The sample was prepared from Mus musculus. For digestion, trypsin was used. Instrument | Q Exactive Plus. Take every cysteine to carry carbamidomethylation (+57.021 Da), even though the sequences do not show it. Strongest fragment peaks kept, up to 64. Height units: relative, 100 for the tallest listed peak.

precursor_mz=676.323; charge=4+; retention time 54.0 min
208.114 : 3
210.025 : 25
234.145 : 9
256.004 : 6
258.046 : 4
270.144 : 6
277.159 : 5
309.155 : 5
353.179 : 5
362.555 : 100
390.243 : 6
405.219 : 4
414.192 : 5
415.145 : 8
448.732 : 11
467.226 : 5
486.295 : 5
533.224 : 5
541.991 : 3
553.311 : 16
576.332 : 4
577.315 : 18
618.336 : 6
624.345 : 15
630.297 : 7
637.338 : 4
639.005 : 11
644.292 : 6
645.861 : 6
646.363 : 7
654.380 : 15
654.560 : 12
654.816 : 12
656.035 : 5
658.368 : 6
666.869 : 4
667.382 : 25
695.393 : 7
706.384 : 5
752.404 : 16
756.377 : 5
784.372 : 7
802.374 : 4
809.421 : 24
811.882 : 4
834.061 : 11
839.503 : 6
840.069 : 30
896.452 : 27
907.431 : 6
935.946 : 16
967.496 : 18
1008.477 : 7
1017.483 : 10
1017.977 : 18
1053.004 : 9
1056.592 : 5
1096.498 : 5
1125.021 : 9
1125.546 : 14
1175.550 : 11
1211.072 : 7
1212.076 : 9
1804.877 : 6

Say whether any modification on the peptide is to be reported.
No, none.

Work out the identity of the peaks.
840.07 y26+++; 896.45 y9; 809.42 y8; 1017.98 y20++ isotope; 967.50 y10; 935.95 y19++; 553.31 y4; 752.40 y7; 624.35 y5; 1125.55 y12; 654.82 y27++++ isotope; 654.56 y27++++; 1175.55 y24++; 448.73 y9++; 1017.48 y20++; 1053.00 y21++; 1125.02 y23++; 630.30 y26++++; 695.39 y6; 1211.07 y25++; 1008.48 y20-H2O++; 270.14 int PAT; 390.24 y3; 907.43 y18++; 277.16 y4++; 1096.50 y22++; 353.18 b4; 756.38 y15++; 405.22 y8++; 811.88 y16-NH3++

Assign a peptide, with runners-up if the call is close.
SPPATGSAYGSSQKEESAASGGAAYSKR (prob. 99%)